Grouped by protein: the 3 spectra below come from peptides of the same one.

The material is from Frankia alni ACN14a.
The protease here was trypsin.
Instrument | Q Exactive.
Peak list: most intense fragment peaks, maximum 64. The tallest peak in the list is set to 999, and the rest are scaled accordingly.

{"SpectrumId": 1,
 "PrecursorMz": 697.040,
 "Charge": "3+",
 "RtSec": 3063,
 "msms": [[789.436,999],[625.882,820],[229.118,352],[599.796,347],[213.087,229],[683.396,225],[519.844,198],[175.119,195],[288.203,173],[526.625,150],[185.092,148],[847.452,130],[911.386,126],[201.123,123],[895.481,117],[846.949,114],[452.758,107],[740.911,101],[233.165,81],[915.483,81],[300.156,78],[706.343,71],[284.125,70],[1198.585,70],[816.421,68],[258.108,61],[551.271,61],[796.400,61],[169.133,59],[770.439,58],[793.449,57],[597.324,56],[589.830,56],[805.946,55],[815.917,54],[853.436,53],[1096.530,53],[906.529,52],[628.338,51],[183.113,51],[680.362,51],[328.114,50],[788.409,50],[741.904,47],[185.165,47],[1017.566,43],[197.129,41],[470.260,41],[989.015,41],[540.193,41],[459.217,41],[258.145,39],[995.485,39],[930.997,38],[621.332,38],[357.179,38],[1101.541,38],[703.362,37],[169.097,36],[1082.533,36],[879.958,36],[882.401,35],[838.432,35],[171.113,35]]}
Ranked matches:
1. LDAPDPDDPDLVIRAPLTR, probability 90%
Peak identities: 789.44 (y14²⁺) | 625.88 (y11²⁺) | 229.12 (b2) | 213.09 (int. PD) | 683.40 (y12²⁺) | 519.84 (y9²⁺) | 175.12 (y1) | 185.09 (int. PD-CO) | 847.45 (y15²⁺ iso1) | 201.12 (a2) | 895.48 (y16²⁺) | 846.95 (y15²⁺) | 740.91 (y13²⁺) | 300.16 (b3) | 284.13 (int. DAP) | 597.32 (y16³⁺) | 328.11 (int. DPD) | 540.19 (int. PDPDD) | 931.00 (y17²⁺) | 169.10 (int. AP) | 838.43 (y15-NH3²⁺)

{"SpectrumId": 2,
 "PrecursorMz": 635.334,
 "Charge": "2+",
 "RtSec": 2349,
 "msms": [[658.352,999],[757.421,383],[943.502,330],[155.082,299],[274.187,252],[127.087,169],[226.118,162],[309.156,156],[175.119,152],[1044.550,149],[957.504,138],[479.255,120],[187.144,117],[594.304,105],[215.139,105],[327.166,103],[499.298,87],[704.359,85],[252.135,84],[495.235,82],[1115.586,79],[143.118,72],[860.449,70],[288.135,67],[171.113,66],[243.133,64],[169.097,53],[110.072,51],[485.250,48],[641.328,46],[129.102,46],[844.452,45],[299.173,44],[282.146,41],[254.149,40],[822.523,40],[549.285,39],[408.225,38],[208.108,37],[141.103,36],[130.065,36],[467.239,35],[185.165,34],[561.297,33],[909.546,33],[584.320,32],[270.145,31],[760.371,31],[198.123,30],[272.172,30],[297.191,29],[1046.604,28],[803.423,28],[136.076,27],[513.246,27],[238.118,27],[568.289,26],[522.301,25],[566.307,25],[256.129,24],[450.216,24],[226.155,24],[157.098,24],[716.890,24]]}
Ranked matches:
1. GPATWVPASEVR, probability 99%
Peak identities: 658.35 (y6) | 757.42 (y7) | 943.50 (y8) | 155.08 (b2) | 274.19 (y2) | 127.09 (a2) | 226.12 (b3) | 309.16 (b4-H2O) | 175.12 (y1) | 1044.55 (y9) | 594.30 (b6-H2O) | 327.17 (b4) | 252.14 (int. PAT-H2O) | 495.24 (b5-H2O) | 1115.59 (y10) | 288.14 (int. TW) | 169.10 (int. PA) | 485.25 (a5) | 641.33 (y6-NH3) | 299.17 (a4) | 549.29 (y10-H2O²⁺) | 208.11 (b3-H2O) | 141.10 (int. PA-CO) | 561.30 (y5) | 270.15 (int. PAT) | 198.12 (a3) | 513.25 (b5) | 238.12 (int. PAS-H2O) | 256.13 (int. PAS)
Further peaks fit a co-eluting peptide: ELAPGVTVDDVR (2+, m/z 635.84): 243.13 (b2) | 704.36 (y6) | 803.42 (y7) | 860.45 (y8) | 957.50 (y9)

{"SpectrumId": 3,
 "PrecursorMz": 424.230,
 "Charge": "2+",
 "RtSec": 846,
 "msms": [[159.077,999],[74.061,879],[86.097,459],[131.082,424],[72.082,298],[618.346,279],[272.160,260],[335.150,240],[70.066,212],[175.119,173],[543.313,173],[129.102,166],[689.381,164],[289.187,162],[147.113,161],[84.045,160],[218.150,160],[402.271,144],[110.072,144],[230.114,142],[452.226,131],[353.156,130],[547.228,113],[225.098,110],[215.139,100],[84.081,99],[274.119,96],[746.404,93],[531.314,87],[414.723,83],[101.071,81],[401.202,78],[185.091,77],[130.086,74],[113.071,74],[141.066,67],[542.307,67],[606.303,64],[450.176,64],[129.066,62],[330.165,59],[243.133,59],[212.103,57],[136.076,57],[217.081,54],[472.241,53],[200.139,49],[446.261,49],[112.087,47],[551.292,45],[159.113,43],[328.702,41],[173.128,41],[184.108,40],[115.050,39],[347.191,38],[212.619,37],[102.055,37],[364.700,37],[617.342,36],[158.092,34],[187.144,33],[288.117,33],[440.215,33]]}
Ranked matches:
1. TGASELAAK, probability 99%
Peak identities: 159.08 (b2) | 74.06 (a1) | 86.10 (imm L/I) | 131.08 (a2) | 618.35 (y6) | 272.16 (y3-NH3) | 129.10 (y1-H2O) | 689.38 (y7) | 289.19 (y3) | 147.11 (y1) | 84.05 (imm E-H2O) | 218.15 (y2) | 402.27 (y4) | 230.11 (b3) | 215.14 (int. EL-CO) | 84.08 (imm K-NH3) | 746.40 (y8) | 531.31 (y5) | 101.07 (int. GA-CO) | 401.20 (int. ASEL) | 130.09 (y1-NH3) | 141.07 (b2-H2O) | 129.07 (int. GA) | 330.17 (int. SEL) | 243.13 (int. EL) | 212.10 (b3-H2O) | 217.08 (int. SE) | 200.14 (y2-H2O) | 102.06 (imm E) | 364.70 (y8-H2O²⁺) | 288.12 (int. ASE)

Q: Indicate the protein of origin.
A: MrfA-like Zn-binding domain-containing protein (FRAAL0263, Q0RU05).

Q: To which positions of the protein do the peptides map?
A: TGASELAAK (272-280), LDAPDPDDPDLVIRAPLTR (406-424), GPATWVPASEVR (425-436).

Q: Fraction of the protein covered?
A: 6% of the protein: 40 of 641 residues.